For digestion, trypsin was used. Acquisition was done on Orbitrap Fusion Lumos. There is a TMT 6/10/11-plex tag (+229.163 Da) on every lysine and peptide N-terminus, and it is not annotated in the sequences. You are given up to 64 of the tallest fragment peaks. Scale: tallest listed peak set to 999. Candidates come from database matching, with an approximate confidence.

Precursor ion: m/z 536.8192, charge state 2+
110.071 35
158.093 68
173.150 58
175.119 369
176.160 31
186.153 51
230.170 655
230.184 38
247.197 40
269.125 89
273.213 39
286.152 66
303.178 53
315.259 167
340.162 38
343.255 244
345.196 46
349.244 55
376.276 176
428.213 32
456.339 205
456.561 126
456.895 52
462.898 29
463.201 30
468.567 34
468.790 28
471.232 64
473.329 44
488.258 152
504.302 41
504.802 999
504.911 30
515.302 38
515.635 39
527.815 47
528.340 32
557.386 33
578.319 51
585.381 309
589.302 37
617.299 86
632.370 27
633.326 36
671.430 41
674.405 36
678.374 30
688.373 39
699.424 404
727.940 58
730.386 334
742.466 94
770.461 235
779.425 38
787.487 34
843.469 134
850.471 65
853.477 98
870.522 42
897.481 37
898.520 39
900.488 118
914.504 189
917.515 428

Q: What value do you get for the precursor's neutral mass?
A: 1071.624 Da [(m/z − 1.00728) × 2].

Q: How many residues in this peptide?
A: It has 7 residues.

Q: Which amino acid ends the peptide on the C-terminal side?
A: Arginine (R).

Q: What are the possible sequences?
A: ILENAQR
Match probability: 99%

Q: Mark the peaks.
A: 158.09 (y1-NH3+); 175.12 (y1+); 230.17 (cleaved tag); 286.15 (y2-NH3+); 303.18 (y2+); 315.26 (a1+); 343.26 (b1+); 428.21 (LENA internal); 456.34 (b2+); 471.23 (y4-NH3+); 488.26 (y4+); 527.82 (precursor-H2O++); 557.39 (a3+); 585.38 (b3+); 617.30 (y5+); 671.43 (a4+); 699.42 (b4+); 730.39 (y6+); 742.47 (a5+); 770.46 (b5+); 870.52 (a6+); 898.52 (b6+)

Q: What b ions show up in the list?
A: b1, b2, b3, b4, b5 and b6.